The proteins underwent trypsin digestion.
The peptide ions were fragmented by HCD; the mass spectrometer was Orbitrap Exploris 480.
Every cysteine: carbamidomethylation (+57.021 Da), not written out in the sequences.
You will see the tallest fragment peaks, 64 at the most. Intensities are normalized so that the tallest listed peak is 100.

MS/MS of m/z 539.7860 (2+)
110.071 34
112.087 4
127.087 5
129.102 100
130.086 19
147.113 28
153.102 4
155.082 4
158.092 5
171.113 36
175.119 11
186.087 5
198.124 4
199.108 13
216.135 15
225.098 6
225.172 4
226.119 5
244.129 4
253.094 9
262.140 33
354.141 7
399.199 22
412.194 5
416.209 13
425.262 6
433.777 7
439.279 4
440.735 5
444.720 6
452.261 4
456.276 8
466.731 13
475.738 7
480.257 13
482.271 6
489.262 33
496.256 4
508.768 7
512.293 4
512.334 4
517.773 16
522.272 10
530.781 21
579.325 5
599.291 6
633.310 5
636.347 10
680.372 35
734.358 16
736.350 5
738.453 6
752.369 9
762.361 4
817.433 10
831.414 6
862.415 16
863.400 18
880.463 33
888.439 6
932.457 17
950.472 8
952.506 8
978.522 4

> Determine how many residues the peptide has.
9 amino acid residues.

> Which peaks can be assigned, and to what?
110.071: imm(H)
112.087: imm(R-17)
129.102: y_1-18
130.086: y_1-17
147.113: y_1
171.113: a_2
199.108: b_2
225.098: int(DH-28)
244.129: y_2-18
253.094: int(DH)
262.140: y_2
399.199: y_3
440.735: y_7^2
452.261: b_4
466.731: b_8^2
480.257: y_8-18^2
482.271: int(PRID)
489.262: y_8^2
530.781: precursor-18^2
579.325: int(PPRID)
680.372: b_6
734.358: int(PRIDHD)
817.433: b_7
880.463: y_7
932.457: b_8

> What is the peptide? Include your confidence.
1. TPPRIDHDK (prob. 0.98)

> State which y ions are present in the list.
y1, y2, y3, y7 and y8.

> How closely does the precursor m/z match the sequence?
A theoretical m/z of 539.7856 puts the error at +0.7 ppm.

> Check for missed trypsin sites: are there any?
The enzyme failed to cut after R4, giving a count of 1.

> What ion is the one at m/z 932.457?
The m/z 932.457 peak is b_8, meaning the first 8 residues (TPPRIDHD), charge 1+.